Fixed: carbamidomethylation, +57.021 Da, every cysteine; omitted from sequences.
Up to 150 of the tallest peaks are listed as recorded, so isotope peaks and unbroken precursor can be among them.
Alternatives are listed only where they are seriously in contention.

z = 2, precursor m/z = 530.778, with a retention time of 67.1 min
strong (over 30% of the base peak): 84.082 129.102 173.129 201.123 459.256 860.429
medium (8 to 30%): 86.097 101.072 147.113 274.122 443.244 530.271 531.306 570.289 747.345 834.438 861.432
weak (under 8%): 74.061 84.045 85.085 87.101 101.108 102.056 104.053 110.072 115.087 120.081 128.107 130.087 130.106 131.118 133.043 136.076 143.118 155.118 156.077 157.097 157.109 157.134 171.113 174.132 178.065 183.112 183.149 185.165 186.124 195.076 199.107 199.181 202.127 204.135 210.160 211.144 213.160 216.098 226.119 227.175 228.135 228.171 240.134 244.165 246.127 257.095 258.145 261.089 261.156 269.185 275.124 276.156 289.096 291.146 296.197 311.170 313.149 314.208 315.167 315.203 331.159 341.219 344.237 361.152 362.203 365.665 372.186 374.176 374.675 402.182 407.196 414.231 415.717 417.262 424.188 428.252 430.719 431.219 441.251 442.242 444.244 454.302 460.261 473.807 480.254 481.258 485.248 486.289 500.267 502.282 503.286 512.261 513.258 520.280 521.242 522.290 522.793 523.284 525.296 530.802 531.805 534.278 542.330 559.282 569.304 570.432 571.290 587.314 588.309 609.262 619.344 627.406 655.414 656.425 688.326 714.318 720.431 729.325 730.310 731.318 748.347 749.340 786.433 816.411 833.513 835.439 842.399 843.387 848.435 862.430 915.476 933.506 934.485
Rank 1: TVLCQPTGGK (prob. 0.99)
Modifications: only the fixed ones | Elemental formula: C44H77N13O15S | Theoretical neutral mass: 1059.5383 Da | Matched intensity: 67% | Observed mass: 1059.541 Da | Stretches of unproven order: none
Peak assignments: 74.061 [a1], 84.045 [immonium Q-NH3], 84.082 [immonium K-NH3], 85.085 [immonium K-NH3 13C], 86.097 [immonium L/I], 87.101 [immonium L/I 13C], 101.072 [immonium Q], 101.108 [immonium K], 129.102 [y1-H2O], 130.087 [y1-NH3], 130.106 [y1-H2O 13C], 133.043 [immonium C(cam)], 147.113 [y1], 171.113 [int. PT-CO], 173.129 [a2], 174.132 [a2 13C], 183.112 [b2-H2O], 185.165 [int. VL-CO], 186.124 [y2-H2O], 199.107 [int. PT], 201.123 [b2], 202.127 [b2 13C], 204.135 [y2], 213.160 [int. VL], 216.098 [int. TGG], 226.119 [int. QP], 246.127 [int. LC-CO], 261.156 [y3], 274.122 [int. LC], 275.124 [int. LC 13C], 289.096 [int. CQ], 296.197 [b3-H2O], 313.149 [int. PTGG], 314.208 [b3], 362.203 [y4], 365.665 [y7-NH3²⁺], 374.176 [y7²⁺], 374.675 [y7²⁺ 13C], 402.182 [int. LCQ], 430.719 [y8²⁺], 431.219 [y8²⁺ 13C], 441.251 [y5-H2O], 459.256 [y5], 460.261 [y5 13C], 480.254 [y9²⁺], 569.304 [y6-H2O], 570.289 [y6-NH3], 571.290 [y6-NH3 13C], 587.314 [y6], 747.345 [y7], 748.347 [y7 13C], 860.429 [y8], 861.432 [y8 13C], 862.430 [y8 13C2]
Likely also present: KVSQVIMEK/2 at m/z 531.31, with 228.171 [b2], 276.156 [y2], 315.203 [b3], 407.196 [y3], 520.280 [y4], 542.330 [b5], 655.414 [b6], 834.438 [y7], 933.506 [y8]

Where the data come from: Sample: Homo sapiens. Recorded for this sample: material: glioblastoma cell line cells. The method of fragmentation was HCD.